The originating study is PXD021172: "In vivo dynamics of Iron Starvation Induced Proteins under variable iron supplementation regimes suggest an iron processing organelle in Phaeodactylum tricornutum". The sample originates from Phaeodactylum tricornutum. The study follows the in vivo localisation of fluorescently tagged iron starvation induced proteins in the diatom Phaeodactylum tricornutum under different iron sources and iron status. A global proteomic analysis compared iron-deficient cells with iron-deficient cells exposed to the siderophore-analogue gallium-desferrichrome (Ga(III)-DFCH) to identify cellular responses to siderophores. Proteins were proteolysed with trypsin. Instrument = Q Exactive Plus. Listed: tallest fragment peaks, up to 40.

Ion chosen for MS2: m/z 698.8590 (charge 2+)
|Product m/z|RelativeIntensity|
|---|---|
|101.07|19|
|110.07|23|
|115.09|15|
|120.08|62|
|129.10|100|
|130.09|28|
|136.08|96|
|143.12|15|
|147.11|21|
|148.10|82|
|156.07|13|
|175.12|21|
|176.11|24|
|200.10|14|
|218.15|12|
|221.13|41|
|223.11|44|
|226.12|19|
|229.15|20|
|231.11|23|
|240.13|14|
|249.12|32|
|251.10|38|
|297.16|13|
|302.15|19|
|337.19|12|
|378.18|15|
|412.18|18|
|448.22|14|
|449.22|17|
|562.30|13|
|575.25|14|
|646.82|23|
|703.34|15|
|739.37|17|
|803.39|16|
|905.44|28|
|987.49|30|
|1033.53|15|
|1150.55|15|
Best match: SYLKDEVLAC[+57.0215]AK - 0.99
Elemental formula: C61H101N15O20S
Theoretical neutral mass: 1395.7068 Da
From protein: Mg-protoporphyrin IX chelatase (PHATRDRAFT_50740, B7FTA2)
Residues: 728-739
Protein's organism: Phaeodactylum tricornutum
Observed mass: 1395.703 Da
Assignments: 129.10 y1-H2O; 130.09 y1-NH3; 136.08 imm Y; 147.11 y1; 218.15 y2; 223.11 a2; 251.10 b2; 378.18 y3; 449.22 y4; 562.30 y5; 905.44 y8; 1033.53 y9